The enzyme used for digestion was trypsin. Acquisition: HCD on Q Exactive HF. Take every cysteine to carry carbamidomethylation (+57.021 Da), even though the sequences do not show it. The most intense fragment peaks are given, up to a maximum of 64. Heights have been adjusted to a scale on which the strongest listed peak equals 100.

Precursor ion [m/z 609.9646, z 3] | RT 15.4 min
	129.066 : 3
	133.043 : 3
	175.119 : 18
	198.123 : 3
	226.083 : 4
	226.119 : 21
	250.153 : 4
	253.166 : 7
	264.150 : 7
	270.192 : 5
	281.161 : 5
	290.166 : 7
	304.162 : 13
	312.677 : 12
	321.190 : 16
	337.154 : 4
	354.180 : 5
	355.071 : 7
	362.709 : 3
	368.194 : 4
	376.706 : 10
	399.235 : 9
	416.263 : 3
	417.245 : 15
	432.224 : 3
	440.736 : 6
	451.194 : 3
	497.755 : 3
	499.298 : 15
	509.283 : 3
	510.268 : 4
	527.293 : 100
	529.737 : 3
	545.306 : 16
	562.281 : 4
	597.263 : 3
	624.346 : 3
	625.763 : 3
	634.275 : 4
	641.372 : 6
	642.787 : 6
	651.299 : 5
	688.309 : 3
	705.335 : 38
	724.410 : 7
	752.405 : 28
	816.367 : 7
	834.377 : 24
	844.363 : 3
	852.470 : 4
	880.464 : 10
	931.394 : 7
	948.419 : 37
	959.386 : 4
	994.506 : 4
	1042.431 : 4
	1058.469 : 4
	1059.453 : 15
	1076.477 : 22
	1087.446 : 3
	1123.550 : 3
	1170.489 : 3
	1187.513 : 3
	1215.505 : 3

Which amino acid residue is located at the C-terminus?
The residue is arginine (R).

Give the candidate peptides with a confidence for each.
LREQPQQNECQLER
Estimated confidence: 99%

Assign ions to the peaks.
133.043: imm C(cam); 175.119: y1; 198.123: internal QP-CO; 226.119: internal QP; 253.166: b2-NH3; 264.150: b4 2+; 270.192: b2; 304.162: y2; 312.677: b5 2+; 354.180: internal QPQ; 368.194: b6-NH3 2+; 376.706: b6 2+; 399.235: b3; 417.245: y3; 432.224: b7-NH3 2+; 440.736: b7 2+; 497.755: b8 2+; 499.298: a4; 509.283: b4-H2O; 510.268: b4-NH3; 527.293: b4; 529.737: y8-H2O 2+; 545.306: y4; 562.281: b9 2+; 597.263: internal PQQNE; 624.346: b5; 642.787: y10-NH3 2+; 651.299: y10 2+; 688.309: y5-NH3; 705.335: y5; 724.410: a6; 752.405: b6; 816.367: y6-H2O; 834.377: y6; 852.470: a7; 880.464: b7; 931.394: y7-NH3; 948.419: y7; 994.506: b8; 1058.469: y8-H2O; 1059.453: y8-NH3; 1076.477: y8; 1123.550: b9; 1187.513: y9-NH3